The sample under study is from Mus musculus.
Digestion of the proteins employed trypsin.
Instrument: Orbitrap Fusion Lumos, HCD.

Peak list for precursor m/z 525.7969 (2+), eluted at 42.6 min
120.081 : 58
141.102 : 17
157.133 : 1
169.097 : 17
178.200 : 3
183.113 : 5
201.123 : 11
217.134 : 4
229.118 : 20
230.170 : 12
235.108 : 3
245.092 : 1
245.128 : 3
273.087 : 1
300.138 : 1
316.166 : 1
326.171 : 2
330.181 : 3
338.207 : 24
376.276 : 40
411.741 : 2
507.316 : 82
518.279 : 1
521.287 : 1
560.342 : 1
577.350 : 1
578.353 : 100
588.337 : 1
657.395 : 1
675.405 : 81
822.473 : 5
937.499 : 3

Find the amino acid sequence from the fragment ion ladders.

Precursor neutral mass is 1049.579 Da (m/z 525.7969, charge state 2+).

y ions, from the C-terminus, starting at water plus a proton (19.018):
y1 376.276: +357.258 = K(+229.16)
y2 507.316: +131.040 = M
y3 578.353: +71.037 = A
y4 675.405: +97.052 = P
y5 822.473: +147.068 = F
y6 937.499: +115.026 = D
Delta (MH+ - last y): 113.09 = L/I

The assignment is LDFPAMK[+229.1629], and calculation gives its mass as 1049.578 Da. Note that the steps do not separate L from I.

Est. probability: 0.99
Assigned peaks: y1 = 376.276 | y2 = 507.316 | y3 = 578.353 | y4 = 675.405 | y4++ = 338.207 | y5 = 822.473 | y5++ = 411.741 | y6 = 937.499 | b2 = 229.118 | y3-H2O = 560.342 | y4-H2O = 657.395 | a2 = 201.123 | int PA-CO = 141.102 | int PA = 169.097 | int FP-CO = 217.134 | int FP = 245.128 | int PAM = 300.138 | int FPA = 316.166 | F immonium = 120.081 | whole tag = 230.170